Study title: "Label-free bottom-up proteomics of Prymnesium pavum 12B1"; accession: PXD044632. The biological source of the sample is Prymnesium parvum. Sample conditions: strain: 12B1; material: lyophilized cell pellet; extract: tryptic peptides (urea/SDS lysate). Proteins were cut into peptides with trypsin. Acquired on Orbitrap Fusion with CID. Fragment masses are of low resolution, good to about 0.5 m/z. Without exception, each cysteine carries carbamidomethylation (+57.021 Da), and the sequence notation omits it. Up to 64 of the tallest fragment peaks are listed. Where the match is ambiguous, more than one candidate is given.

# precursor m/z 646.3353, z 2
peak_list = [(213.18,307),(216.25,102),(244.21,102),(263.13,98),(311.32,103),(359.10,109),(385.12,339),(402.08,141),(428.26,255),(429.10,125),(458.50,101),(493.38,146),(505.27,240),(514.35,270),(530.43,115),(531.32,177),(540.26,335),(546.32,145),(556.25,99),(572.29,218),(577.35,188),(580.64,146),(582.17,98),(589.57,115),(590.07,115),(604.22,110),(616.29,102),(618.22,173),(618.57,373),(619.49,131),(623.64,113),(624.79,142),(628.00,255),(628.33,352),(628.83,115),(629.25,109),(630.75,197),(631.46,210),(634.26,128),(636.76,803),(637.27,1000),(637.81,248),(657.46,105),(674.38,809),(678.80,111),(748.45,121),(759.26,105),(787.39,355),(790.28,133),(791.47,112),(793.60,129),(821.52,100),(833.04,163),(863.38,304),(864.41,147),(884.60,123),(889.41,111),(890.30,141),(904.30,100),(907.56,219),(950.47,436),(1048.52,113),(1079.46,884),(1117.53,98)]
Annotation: y3 +PLR 385.12, y4 +E 514.35, y5 +C 674.38, y6 +L 787.39, y7 +Y 950.47, y8 +E 1079.46, y8 2+ 540.26, b2 +IV 213.18, b4 +EY 505.27, b7 +LCE 907.56, b9 +PL 1117.53, b7-H2O 889.41, precursor-H2O 2+ 637.27
Proposed sequence: IVEYLCEPLR, probability 99%
Chemical formula: C58H94N14O17S | Mass error: -6.3 ppm | Organism: Prymnesium parvum | Observed mass: 1290.656 Da | Residues the ladder does not order: I1-V2, P8-L9